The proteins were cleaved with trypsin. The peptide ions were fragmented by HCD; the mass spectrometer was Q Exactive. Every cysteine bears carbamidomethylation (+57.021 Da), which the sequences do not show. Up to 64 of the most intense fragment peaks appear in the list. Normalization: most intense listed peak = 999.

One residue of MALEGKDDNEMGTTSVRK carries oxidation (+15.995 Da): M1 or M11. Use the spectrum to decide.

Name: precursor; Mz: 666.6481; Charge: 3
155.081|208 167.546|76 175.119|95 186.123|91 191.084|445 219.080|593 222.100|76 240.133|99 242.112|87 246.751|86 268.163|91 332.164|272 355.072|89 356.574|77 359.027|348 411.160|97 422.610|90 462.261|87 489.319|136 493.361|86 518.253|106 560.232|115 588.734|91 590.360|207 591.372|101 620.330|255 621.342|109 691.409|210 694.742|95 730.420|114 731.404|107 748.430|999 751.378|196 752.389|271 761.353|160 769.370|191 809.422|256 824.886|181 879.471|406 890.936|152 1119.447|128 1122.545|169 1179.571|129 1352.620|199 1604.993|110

The peptide is M[Oxidation]ALEGKDDNEMGTTSVRK, with the modification on M1. The modification must be on M1, not on M11, to fit b2 at 219.080, b3 at 332.164 and y8 at 879.471.

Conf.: 0.99
Marked peaks: 489.32 [y4]; 590.36 [y5]; 691.41 [y6]; 748.43 [y7]; 879.47 [y8]; 1122.55 [y10]; 1352.62 [y12]; 769.37 [y14++]; 219.08 [b2]; 332.16 [b3]; 761.35 [b7]; 1119.45 [b10]; 560.23 [b10++]; 730.42 [y7-H2O]; 731.40 [y7-NH3]; 824.89 [y15-H2O++]; 155.08 [b2-CH4SO]; 268.16 [b3-CH4SO]; 191.08 [a2]; 186.12 [int. GK]